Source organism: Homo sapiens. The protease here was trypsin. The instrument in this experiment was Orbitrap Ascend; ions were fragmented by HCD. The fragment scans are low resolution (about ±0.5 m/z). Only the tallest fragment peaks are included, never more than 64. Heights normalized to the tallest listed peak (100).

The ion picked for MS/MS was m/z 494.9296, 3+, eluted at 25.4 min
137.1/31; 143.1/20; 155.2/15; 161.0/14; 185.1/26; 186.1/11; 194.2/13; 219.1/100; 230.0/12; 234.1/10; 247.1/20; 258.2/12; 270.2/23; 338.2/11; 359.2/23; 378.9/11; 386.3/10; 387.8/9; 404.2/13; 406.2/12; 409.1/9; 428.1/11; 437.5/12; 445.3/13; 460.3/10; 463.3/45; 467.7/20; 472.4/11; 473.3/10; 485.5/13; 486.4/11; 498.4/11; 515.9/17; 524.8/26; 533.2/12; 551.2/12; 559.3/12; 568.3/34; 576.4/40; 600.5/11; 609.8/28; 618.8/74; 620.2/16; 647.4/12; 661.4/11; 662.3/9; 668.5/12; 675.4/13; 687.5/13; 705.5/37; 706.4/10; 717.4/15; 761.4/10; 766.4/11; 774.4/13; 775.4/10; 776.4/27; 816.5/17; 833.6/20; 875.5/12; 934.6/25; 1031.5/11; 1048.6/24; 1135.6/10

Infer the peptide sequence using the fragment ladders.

Converting the precursor at m/z 494.9296 (3+) to neutral mass gives 1481.767 Da.

y series | from C-terminus | start H2O + H+ (19.018):
y? 155.2: +136.2 = an open gap
y? 270.2: +115.0 = D
y? 406.2: +136.0 = an open gap
y? 463.3: +57.1 = G
y? 576.4: +113.1 = L/I
y? 705.5: +129.1 = E
y? 833.6: +128.1 = K/Q
y? 934.6: +101.0 = T
y? 1048.6: +114.0 = N
y? 1135.6: +87.0 = S
What is left from the last y ion to MH+: 347.2 = an open gap

These steps get as far as <gap 347.2>SNT(K/Q)ELG<gap 136.0>D<gap 136.2>, leaving the gaps open. Read L as L or I.

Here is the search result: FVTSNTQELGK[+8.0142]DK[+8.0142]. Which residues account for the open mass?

- FVT: calculated 347.185, observed 347.2
- K[+8.0142]: calculated 136.109, observed 136.0
- K[+8.0142]: calculated 136.109, observed 136.2
Its calculated mass is 1481.770 Da, and the precursor gives 1481.767.

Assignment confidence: 0.99
Fragment annotation: 219.1 [a2], 618.8 [y11^2], 463.3 [y4], 576.4 [y5], 705.5 [y6], 568.3 [y10^2], 137.1 [y1-H2O], 524.8 [y9^2], 934.6 [y8], 1048.6 [y9], 270.2 [y2], 833.6 [y7], 247.1 [b2], 816.5 [y7-NH3], 155.2 [y1], 687.5 [y6-H2O], 445.3 [y4-H2O or b8-H2O^2], 406.2 [y3], 668.5 [y12^2], 1135.6 [y10], 706.4 [y6+i]